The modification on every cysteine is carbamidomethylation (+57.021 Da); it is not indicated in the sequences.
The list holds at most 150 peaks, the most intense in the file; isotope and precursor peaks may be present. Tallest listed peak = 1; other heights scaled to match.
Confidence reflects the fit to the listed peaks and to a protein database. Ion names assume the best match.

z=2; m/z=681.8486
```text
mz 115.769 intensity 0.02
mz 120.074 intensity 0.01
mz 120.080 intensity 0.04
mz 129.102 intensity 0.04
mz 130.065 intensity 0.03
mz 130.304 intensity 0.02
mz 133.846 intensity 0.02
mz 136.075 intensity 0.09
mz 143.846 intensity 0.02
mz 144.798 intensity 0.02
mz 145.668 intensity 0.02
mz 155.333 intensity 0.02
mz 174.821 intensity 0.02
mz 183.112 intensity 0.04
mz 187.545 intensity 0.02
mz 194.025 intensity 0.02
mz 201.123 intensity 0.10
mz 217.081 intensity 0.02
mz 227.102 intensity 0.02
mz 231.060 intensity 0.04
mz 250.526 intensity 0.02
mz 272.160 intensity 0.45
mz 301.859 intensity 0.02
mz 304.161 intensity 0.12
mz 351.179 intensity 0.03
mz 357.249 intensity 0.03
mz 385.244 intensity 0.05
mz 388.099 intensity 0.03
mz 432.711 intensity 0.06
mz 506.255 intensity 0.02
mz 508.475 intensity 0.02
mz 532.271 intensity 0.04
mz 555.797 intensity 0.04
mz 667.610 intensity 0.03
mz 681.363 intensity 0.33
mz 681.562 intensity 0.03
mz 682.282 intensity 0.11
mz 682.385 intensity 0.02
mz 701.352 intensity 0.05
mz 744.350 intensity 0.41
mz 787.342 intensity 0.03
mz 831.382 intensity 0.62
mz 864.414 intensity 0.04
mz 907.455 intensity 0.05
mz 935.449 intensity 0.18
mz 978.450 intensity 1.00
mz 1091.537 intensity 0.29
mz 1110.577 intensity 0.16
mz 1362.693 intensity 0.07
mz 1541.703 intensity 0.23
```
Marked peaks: 304.16 = y2+ +ER | 532.27 = y4+ +ID | 744.35 = y6+ +PD | 831.38 = y7+ +S | 978.45 = y8+ +F | 1091.54 = y9+ +L | 272.16 = b3+ +TGL | 385.24 = b4+ +L | 357.25 = a4+ | 1362.69 = precursor+ | 120.08 = immonium F
Putative peptide: TGLLFSPDIDER
Probability: 0.99
Also possible: none found
Modified residues: none
Formula: C60H95N15O21
Monoisotopic mass: 1361.6827 Da
Error: -0.0 ppm
Explained intensity: 60%
Cleavages seen: 6 of 11
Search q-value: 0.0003
Organism: Mus musculus

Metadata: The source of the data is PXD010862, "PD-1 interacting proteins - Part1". Organism: Mus musculus. Sample details: material: CD4+ effector T cells; extract: Strep-Tactin affinity purification of PD-1 complexes. The digestion used trypsin. Analysis was carried out on Orbitrap Fusion Lumos. These are deconvoluted peaks, so an ion of higher charge, the precursor included, can appear at its 1+ m/z.